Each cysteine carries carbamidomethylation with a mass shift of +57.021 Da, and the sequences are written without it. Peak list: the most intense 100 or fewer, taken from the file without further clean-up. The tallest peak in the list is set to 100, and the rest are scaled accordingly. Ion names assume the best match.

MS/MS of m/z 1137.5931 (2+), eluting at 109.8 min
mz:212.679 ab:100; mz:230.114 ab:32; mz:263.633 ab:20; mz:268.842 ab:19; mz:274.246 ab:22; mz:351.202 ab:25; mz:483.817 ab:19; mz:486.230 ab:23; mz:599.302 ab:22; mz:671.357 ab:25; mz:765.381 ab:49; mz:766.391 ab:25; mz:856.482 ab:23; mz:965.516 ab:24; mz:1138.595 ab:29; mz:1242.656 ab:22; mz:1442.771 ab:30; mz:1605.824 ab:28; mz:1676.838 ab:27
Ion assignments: b3 230.114, y3 351.202, b6 486.230, y8 765.381, y8 M+1 766.391, y10 965.516
First choice: TGAAGQIAYSLLYSIGNGSVFGK
P(correct): 60%

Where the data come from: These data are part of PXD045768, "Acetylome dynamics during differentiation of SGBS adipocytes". organism=Homo sapiens. Experimental condition: strain: SGBS; material: differentiating adipocytes (cells); treatment: adipogenic differentiation; extract: acetyl-lysine immunoaffinity enriched peptides. Proteins were subjected to digestion with trypsin. The instrument in this experiment was Q Exactive HF.